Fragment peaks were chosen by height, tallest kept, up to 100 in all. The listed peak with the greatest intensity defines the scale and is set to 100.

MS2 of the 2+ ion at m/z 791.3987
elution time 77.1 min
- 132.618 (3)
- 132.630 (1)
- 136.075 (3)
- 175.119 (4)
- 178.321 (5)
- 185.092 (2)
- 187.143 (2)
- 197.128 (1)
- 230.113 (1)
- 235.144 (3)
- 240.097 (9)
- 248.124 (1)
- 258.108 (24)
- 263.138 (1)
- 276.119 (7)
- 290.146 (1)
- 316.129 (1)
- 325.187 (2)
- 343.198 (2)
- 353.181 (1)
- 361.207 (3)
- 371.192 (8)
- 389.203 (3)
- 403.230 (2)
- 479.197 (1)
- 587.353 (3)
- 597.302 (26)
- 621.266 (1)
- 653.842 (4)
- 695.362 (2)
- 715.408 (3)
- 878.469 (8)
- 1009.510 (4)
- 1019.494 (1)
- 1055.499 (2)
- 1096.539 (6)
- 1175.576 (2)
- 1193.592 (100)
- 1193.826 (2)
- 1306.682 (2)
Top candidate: SSTLPSMYQALLDR (confidence 0.99)
Calculated monoisotopic mass: 1580.7868 Da | Intensity explained: 85% | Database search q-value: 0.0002 | Precursor neutral mass: 1580.783 Da | Stretches of unproven order: S1-T3, A10-L11
Assignments:
  1193.592 y10
  597.302 y10++
  258.108 b3-H2O
  878.469 y7
  371.192 b4-H2O
  276.119 b3
  1096.539 y9
  1009.510 y8
  175.119 y1
  653.842 y11++
  715.408 y6
  361.207 a4
  389.203 b4
  136.075 immonium Y
  587.353 y5
  695.362 y12-H2O++
  1306.682 y11
  403.230 y3
  1175.576 y10-H2O
  185.092 int(PS)
  248.124 a3
  290.146 y2
  479.197 int(PSMY)
  316.129 int(PSM)

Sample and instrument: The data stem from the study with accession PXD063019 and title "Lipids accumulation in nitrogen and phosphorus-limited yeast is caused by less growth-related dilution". Species listed for the study: Yarrowia lipolytica and Rhodotorula toruloides. Sample conditions: strain: IFO0880; material: cells; method: label-free data-dependent acquisition, Orbitrap Fusion Lumos. Protein cleavage by trypsin. Dissociation method: HCD.